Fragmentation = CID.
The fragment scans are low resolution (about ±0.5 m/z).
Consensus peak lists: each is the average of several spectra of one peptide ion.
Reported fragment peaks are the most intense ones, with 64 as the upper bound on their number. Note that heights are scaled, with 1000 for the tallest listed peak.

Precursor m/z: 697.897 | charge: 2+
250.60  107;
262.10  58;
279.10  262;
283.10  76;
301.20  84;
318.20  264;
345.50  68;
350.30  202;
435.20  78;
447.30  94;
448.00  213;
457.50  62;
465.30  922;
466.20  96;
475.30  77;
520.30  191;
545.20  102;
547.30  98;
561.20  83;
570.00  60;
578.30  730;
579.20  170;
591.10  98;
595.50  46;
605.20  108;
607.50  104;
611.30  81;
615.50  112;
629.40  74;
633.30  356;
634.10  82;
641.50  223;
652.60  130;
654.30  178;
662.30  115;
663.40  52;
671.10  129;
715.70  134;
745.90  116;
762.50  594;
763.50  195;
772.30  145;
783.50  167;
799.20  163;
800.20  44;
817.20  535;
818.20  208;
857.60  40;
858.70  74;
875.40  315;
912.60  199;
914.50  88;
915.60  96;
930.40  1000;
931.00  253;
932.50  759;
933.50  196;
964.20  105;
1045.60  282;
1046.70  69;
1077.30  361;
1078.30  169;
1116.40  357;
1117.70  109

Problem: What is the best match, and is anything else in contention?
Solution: FMALGLALLFNGK
Conf.: confident

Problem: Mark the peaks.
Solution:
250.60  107 ?;
262.10  58 b2-NH3;
279.10  262 b2;
283.10  76 ?;
301.20  84 y3-NH3;
318.20  264 y3;
345.50  68 ?;
350.30  202 b3;
435.20  78 a4;
447.30  94 y4-H2O;
448.00  213 ?;
457.50  62 ?;
465.30  922 y4;
466.20  96 y4 13C;
475.30  77 ?;
520.30  191 b5;
545.20  102 ?;
547.30  98 ?;
561.20  83 y5-NH3;
570.00  60 ?;
578.30  730 y5;
579.20  170 y5 13C;
591.10  98 ?;
595.50  46 ?;
605.20  108 ?;
607.50  104 ?;
611.30  81 ?;
615.50  112 ?;
629.40  74 ?;
633.30  356 b6;
634.10  82 ?;
641.50  223 ?;
652.60  130 ?;
654.30  178 ?;
662.30  115 ?;
663.40  52 ?;
671.10  129 ?;
715.70  134 ?;
745.90  116 ?;
762.50  594 y7;
763.50  195 y7 13C;
772.30  145 ?;
783.50  167 ?;
799.20  163 ?;
800.20  44 ?;
817.20  535 b8;
818.20  208 b8 13C;
857.60  40 y8-H2O;
858.70  74 ?;
875.40  315 y8;
912.60  199 b9-H2O;
914.50  88 ?;
915.60  96 ?;
930.40  1000 b9;
931.00  253 ?;
932.50  759 y9;
933.50  196 y9 13C;
964.20  105 ?;
1045.60  282 y10;
1046.70  69 y10 13C;
1077.30  361 ?;
1078.30  169 ?;
1116.40  357 y11;
1117.70  109 ?

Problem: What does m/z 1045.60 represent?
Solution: m/z 1045.60 is due to y10, that is, the last 10 residues (LGLALLFNGK), charge 1+.

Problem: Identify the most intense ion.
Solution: Assignment for m/z 930.40: b9, i.e. the first 9 residues (FMALGLALL), charge 1+.